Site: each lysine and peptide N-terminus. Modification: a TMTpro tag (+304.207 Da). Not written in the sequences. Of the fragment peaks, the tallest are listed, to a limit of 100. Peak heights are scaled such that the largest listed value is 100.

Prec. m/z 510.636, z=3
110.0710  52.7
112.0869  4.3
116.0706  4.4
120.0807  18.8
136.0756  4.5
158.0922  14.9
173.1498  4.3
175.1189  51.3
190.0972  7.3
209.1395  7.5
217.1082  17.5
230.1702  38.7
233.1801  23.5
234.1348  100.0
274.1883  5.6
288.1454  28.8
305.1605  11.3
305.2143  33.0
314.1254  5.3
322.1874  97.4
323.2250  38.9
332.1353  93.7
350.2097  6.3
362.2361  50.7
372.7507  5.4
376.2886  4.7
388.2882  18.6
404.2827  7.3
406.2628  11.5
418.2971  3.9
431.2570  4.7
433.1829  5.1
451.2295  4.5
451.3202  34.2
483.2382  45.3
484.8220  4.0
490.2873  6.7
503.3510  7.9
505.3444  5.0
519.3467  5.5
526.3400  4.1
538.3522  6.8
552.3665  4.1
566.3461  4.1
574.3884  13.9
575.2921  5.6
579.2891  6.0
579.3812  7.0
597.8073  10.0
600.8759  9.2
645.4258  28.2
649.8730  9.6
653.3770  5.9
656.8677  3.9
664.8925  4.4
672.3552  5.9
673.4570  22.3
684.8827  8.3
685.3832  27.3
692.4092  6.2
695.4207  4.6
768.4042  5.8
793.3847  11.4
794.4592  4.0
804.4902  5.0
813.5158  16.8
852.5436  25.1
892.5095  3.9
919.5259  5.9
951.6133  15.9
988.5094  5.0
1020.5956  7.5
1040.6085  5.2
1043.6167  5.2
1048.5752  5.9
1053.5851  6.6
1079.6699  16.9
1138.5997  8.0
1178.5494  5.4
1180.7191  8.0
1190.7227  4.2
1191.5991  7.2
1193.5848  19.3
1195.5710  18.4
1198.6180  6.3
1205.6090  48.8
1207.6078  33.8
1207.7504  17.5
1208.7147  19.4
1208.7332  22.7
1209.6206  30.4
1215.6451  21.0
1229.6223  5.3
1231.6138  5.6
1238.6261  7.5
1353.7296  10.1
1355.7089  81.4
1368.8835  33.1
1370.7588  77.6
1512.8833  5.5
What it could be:
* KDVQEFR [0.98]
PTMs: only the fixed ones | Molecular formula: C56[13C]14H114N14[15N]4O19 | Monoisotopic mass: 1528.8859 Da | Matched intensity: 19% | Backbone bonds with an ion: 6 of 6 | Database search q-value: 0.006 | Observed mass: 1528.886 Da
Fragment assignments: y1 175.1189 | y2 322.1874 | y3 451.2295 | y4 579.2891 | y6 793.3847 | b2 852.5436 | b3 951.6133 | b4 1079.6699 | b5 1208.7147 | y1-NH3 158.0922 | y2-NH3 305.1605 | a5 1180.7191 | R-NH3 immonium 112.0869 | F immonium 120.0807 | intact tag 305.2143

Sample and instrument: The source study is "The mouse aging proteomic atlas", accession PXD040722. Taxon: Mus musculus. The peptides result from digestion with trypsin. Measurements were performed with Orbitrap Fusion Lumos as the instrument.